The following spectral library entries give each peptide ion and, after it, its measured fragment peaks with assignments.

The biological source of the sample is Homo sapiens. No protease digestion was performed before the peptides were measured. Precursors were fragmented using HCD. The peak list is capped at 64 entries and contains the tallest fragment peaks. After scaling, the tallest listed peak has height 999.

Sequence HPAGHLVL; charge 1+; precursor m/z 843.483
110.07 83 Imm-H
162.10 16
167.09 22 GH-CO internal
178.27 49
195.09 145 GH internal
213.16 19 y2-H2O
223.16 35 HL-CO internal
234.14 16
235.12 273 b2
243.14 20
248.11 23
251.15 95 HL internal
266.12 259 AGH internal
288.11 19
288.15 534
294.12 26
306.16 49 b3
308.17 272 GHL internal
335.18 122 a4
345.17 68 b4-H2O
350.22 33 HLV internal
351.21 90
363.18 321 b4
379.21 248 AGHL internal
389.19 24
407.24 135 GHLV internal
448.27 151
450.28 43
454.23 40
458.26 38
472.24 77 a5
476.26 397 PAGHL internal
478.28 198
481.32 69 y4
482.23 116 b5-H2O
488.26 18
497.04 20
500.24 146 b5
503.30 42
520.32 20
538.33 165 y5
547.34 66
557.32 30
567.31 88
575.33 261 PAGHLV internal
585.33 163 a6
591.36 28
595.31 118 b6-H2O
609.37 135 y6
613.32 240 b6
619.35 20
657.38 21
666.38 48
684.39 94 a7
688.42 50
694.38 109 b7-H2O
706.43 300 y7
712.39 212 b7
730.39 30
756.41 23
807.47 27
813.33 17
815.46 38
825.47 999 parent-H2O
Assignment confidence: very high, 99%

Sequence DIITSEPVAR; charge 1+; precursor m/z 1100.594
112.09 26 Imm-R-NH3
122.28 272
122.30 124
136.06 35
138.05 58
146.56 24
157.11 21 y1-H2O
158.09 41
168.06 24
169.13 72 PV-CO internal
175.12 393 y1
178.25 52
178.27 57
186.12 62
197.13 77 PV internal
201.12 59 a2
215.14 47 IT internal
229.12 121 b2
246.16 58 y2
250.09 88
266.15 21
268.17 89 PVA internal
275.14 23
285.19 37
286.18 22
300.12 29 TSE-H2O internal
314.14 29 SEP internal
318.13 22 TSE internal
342.20 138 b3
382.24 101
400.26 27
408.23 24
413.20 56 SEPV internal
425.25 605
442.28 999 y4
443.25 144 b4
461.08 48
494.26 102
512.27 94 b5-H2O
514.25 37
540.27 29
554.29 32 y5-NH3
571.32 62 y5
613.32 31
623.31 45
641.32 101 b6-H2O
658.35 53 y6
659.32 36 b6
742.38 29 y7-NH3
756.39 22
759.40 60 y7
855.45 28 b8
872.49 61 y8
941.55 42
985.57 848 y9
985.81 30
1002.56 43
1036.56 37
1039.58 83
1056.57 305
1058.58 69
1070.60 76
1082.58 292 parent-H2O
1083.56 226 parent-NH3
Assignment confidence: very high, 99%

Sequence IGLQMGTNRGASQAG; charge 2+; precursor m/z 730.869
131.12 43
143.12 93 a2
146.56 55
147.08 59 y2
171.11 219 b2
175.12 65
178.25 43
178.26 258
184.11 42
216.10 128 TN internal
239.18 67
242.15 187 LQ internal
257.13 47 y3-H2O
267.11 52
275.14 59 y3
284.20 149 b3
299.17 315 GLQ internal
301.23 140
412.26 157 b4
430.21 81 GLQM internal
450.27 50
507.23 73
543.30 79 b5
550.28 44 b11++
572.25 51
580.27 93 y12-H2O++
602.32 56
619.79 41
628.37 51
646.33 41 y7
649.33 54 b13-NH3++
687.42 44
712.42 80
713.43 223
760.38 82 y8
772.37 61
843.41 54 y9-H2O
844.41 58 y9-H2O iso1
861.42 143 y9
875.42 51
886.42 47
900.41 68 y10-H2O
901.42 100 y10-NH3
903.42 72
918.44 999 y10
971.51 50 b9
974.46 43
1000.54 47
1031.49 99 y11-H2O
1032.46 133 y11-NH3
1049.48 988 y11
1071.57 54 a11
1074.51 54
1099.57 143 b11
1106.57 41
1160.53 131 y12-NH3
1177.53 283 y12
1178.55 136
1179.57 68
1186.59 131 b12
1187.61 77
1233.56 43
1347.64 139 y14
1349.64 59
Assignment confidence: very high, 99%

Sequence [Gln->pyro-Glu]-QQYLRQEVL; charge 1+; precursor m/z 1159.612
128.84 65
128.95 350
128.97 124
136.08 230 Imm-Y
146.55 41
178.25 92
178.27 65
238.85 31
240.10 120 b2
249.16 51
253.17 81
258.11 107
268.14 39
270.19 31
357.18 46 QEV internal
369.19 40
375.17 143 a3
381.23 48
397.18 101
403.16 615 b3
416.23 155
470.26 42 y4-H2O
488.26 84
497.25 36
510.26 32
514.26 34
516.24 144 b4
544.29 46
610.32 42
627.35 87 y5-NH3
644.36 101 y5
655.32 109 b5-NH3
672.35 270 b5
673.35 293
724.41 32
757.46 45 y6
772.41 48 a6
773.41 72
783.37 116 b6-NH3
800.40 52 b6
801.42 50
874.14 31
901.45 149 a7
902.46 214
912.43 69 b7-NH3
913.44 114
920.52 35 y7
929.45 255 b7
930.45 402
947.46 38
1000.52 58 a8
1001.53 136
1012.56 35
1028.52 73 b8
1029.52 153
1040.64 39
1046.53 433
1047.53 999
1097.60 103
1118.61 32
1125.72 118
1141.65 30
1142.59 146 parent-NH3
1143.69 133
Assignment confidence: very high, 99%